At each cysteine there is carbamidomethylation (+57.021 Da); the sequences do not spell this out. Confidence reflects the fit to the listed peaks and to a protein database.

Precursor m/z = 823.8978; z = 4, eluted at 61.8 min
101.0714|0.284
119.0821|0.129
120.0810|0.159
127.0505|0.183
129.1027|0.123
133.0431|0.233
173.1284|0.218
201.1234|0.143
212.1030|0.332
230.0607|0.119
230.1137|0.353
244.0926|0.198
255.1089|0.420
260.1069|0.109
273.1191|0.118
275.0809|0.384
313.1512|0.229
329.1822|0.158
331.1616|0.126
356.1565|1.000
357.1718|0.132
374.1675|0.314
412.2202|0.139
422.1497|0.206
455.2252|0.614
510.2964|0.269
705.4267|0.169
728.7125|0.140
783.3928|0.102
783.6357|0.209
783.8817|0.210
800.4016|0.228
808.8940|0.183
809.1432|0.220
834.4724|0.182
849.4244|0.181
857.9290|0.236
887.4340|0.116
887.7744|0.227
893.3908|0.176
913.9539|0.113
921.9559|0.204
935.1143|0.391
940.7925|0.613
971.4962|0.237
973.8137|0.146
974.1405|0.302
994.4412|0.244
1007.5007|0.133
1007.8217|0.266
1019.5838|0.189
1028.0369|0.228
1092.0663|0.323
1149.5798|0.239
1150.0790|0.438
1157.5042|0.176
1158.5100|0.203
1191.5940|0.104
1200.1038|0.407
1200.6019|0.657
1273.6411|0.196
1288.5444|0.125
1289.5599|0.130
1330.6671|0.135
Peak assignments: 705.4267 = y6; 834.4724 = y7; 1019.5838 = y9; 510.2964 = y9^2; 857.9290 = y14^2; 921.9559 = y15^2; 971.4962 = y16^2; 1028.0369 = y17^2; 1092.0663 = y19^2; 1149.5798 = y20^2; 1200.1038 = y21^2; 800.4016 = y21^3; 1273.6411 = y22^2; 849.4244 = y22^3; 1330.6671 = y23^2; 887.4340 = y23^3; 940.7925 = y24^3; 973.8137 = y25^3; 1007.5007 = y26^3; 273.1191 = b2; 374.1675 = b3; 129.1027 = y1-H2O; 1191.5940 = y21-NH3^2; 255.1089 = b2-H2O; 356.1565 = b3-H2O; 455.2252 = b4-H2O; 1157.5042 = b20-NH3^2; 173.1284 = int. TV-CO; 201.1234 = int. TV; 212.1030 = int. QT-H2O; 230.1137 = int. QT; 244.0926 = int. DGA; 260.1069 = int. VC; 275.0809 = int. CN; 329.1822 = int. QTV; 422.1497 = int. CNF; 101.0714 = imm. Q; 120.0810 = imm. F; 133.0431 = imm. C(cam); 887.7744 = y23^3 13C; 974.1405 = y25^3 13C; 1150.0790 = y20^2 13C; 1200.6019 = y21^2 13C
Best candidate: (+43.01)-TQTVCNFTDGALVQHQEWDGKESTITRK, probability 99%
Chemical formula: C139H218N42O49S | Calculated mass: 3291.5579 Da | Error: +1.3 ppm | Explained intensity: 76% | Measured neutral mass: 3291.562 Da

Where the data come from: Organism(s): Homo sapiens. Sample details: extract: whole proteome; method: triplex SILAC (light/medium/heavy), basic reversed-phase fractionation, Q Exactive; silac mix: light DMSO, medium lenalidomide 1 uM, heavy lenalidomide 10 uM; fraction: 04. Proteolysis was carried out with trypsin. How were the ions fragmented? By HCD.